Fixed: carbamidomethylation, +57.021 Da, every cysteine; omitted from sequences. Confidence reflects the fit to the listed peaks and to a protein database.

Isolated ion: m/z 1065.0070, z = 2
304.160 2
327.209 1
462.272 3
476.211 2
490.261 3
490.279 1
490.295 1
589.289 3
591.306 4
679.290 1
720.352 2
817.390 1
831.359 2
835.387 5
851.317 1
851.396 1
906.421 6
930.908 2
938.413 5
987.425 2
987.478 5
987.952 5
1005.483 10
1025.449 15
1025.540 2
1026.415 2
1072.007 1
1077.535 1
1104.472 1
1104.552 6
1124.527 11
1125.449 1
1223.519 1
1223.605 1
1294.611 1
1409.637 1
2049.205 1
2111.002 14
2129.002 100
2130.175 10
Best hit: GVLGYTEDAVVSSDFLGDER, 99%
Modifications: none | Theoretical neutral mass: 2127.9960 Da | Matched intensity: 78% | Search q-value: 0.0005 | Residues whose order the peaks leave open: G1-G4, D14-F15, G17-D18, E19-R20
Fragment ions:
304.160	y2
327.209	b4
462.272	a5
476.211	y4
490.261	b5
589.289	y5
591.306	b6
720.352	b7
835.387	b8
851.396	y7
906.421	b9
938.413	y8
987.478	b10-H2O
1005.483	b10
1025.449	y9
1104.552	b11
1124.527	y10
1223.605	y11
1294.611	y12
1409.637	y13
2129.002	precursor

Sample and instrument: enzyme=trypsin. Acquisition details: instrument autoflex, fragmentation CID.